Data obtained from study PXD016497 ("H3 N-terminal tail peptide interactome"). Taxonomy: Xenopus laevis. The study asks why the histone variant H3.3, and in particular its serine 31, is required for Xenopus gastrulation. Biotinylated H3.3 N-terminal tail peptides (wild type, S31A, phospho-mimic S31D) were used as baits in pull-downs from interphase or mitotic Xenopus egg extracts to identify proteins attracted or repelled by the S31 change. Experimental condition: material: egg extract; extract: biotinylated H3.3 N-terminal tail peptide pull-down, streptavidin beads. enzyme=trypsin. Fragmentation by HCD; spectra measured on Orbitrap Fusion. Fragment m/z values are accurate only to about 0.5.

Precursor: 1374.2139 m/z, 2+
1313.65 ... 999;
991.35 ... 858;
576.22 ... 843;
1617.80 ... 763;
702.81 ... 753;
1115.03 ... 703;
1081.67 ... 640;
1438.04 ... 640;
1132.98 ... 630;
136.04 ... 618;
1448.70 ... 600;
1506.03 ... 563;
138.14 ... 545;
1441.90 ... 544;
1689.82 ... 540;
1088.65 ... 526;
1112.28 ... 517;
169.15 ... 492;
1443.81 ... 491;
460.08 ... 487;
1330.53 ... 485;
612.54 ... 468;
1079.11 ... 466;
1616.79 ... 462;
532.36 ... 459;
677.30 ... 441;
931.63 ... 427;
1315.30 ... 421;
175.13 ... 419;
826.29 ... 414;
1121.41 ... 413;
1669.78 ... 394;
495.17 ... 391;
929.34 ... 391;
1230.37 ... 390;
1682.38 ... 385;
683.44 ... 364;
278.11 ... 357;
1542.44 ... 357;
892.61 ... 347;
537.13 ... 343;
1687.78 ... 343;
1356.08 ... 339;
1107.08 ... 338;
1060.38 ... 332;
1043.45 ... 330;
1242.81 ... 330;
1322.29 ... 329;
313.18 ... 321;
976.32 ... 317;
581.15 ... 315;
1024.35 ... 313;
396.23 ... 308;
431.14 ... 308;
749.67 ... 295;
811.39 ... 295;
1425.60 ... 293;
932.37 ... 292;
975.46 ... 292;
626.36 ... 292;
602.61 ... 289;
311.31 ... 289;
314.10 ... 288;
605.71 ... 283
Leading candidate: QLAYQATGNLAPVNAFIGGLAAQEAMK (confidence 90%)
Chemical formula: C122H195N33O37S | Bond coverage: 8 of 26
Peak identities:
1313.65 ... 999 ?;
991.35 ... 858 ?;
576.22 ... 843 ?;
1617.80 ... 763 ?;
702.81 ... 753 ?;
1115.03 ... 703 ?;
1081.67 ... 640 ?;
1438.04 ... 640 ?;
1132.98 ... 630 ?;
136.04 ... 618 Imm-Y;
1448.70 ... 600 ?;
1506.03 ... 563 ?;
138.14 ... 545 ?;
1441.90 ... 544 b14;
1689.82 ... 540 ?;
1088.65 ... 526 y11;
1112.28 ... 517 ?;
169.15 ... 492 ?;
1443.81 ... 491 ?;
460.08 ... 487 ?;
1330.53 ... 485 ?;
612.54 ... 468 ?;
1079.11 ... 466 ?;
1616.79 ... 462 y16;
532.36 ... 459 ?;
677.30 ... 441 y6;
931.63 ... 427 ?;
1315.30 ... 421 ?;
175.13 ... 419 ?;
826.29 ... 414 ?;
1121.41 ... 413 ?;
1669.78 ... 394 ?;
495.17 ... 391 ?;
929.34 ... 391 ?;
1230.37 ... 390 ?;
1682.38 ... 385 ?;
683.44 ... 364 ?;
278.11 ... 357 y2;
1542.44 ... 357 ?;
892.61 ... 347 ?;
537.13 ... 343 ?;
1687.78 ... 343 y17;
1356.08 ... 339 ?;
1107.08 ... 338 ?;
1060.38 ... 332 b10;
1043.45 ... 330 ?;
1242.81 ... 330 ?;
1322.29 ... 329 ?;
313.18 ... 321 b3;
976.32 ... 317 ?;
581.15 ... 315 ?;
1024.35 ... 313 ?;
396.23 ... 308 ?;
431.14 ... 308 ?;
749.67 ... 295 ?;
811.39 ... 295 ?;
1425.60 ... 293 ?;
932.37 ... 292 ?;
975.46 ... 292 y10;
626.36 ... 292 ?;
602.61 ... 289 ?;
311.31 ... 289 ?;
314.10 ... 288 ?;
605.71 ... 283 ?